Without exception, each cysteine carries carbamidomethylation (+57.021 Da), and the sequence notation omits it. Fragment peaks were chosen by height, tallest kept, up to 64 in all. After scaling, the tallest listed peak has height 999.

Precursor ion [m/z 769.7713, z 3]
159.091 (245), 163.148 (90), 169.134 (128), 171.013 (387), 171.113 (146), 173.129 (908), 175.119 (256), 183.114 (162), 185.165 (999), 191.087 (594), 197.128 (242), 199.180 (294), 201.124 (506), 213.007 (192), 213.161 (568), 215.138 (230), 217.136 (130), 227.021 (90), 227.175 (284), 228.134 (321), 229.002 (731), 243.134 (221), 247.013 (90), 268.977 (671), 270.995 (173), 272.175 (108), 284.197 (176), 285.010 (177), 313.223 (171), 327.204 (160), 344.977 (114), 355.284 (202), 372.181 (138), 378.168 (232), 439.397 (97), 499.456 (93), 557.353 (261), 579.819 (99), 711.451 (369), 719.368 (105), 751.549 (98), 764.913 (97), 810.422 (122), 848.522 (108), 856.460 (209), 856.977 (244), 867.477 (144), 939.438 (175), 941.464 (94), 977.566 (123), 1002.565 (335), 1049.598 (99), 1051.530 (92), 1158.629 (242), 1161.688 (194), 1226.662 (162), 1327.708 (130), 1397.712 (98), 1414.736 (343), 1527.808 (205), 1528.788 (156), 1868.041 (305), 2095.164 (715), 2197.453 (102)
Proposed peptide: VLGGLGVAIISTSHGLLTGQQASK, 0.90
Formula: C101H175N29O32
Calculated mass: 2306.2958 Da
Mass error: -1.6 ppm
Precursor neutral mass: 2306.292 Da
Order taken from the database: V1-L2, G6-V7, A8-I9, S13-H14, G15-L17, T18-K24
Assigned peaks: a2 185.17, y22 2095.16, b2 213.16, y14 1414.74, y10 1002.57, internal LGG 228.13, y19 1868.04, y17 2+ 856.46, y15 1527.81, internal VAI 284.20, y12 1226.66, b4 327.20, y13 1327.71, y7 719.37, y14-NH3 1397.71

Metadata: Material from Streptomyces rimosus subsp. rimosus was analysed. Experimental condition: material: cells. Proteolysis: trypsin. MS instrument: Q Exactive HF. The software merged each recognised isotope cluster into one peak at charge 1.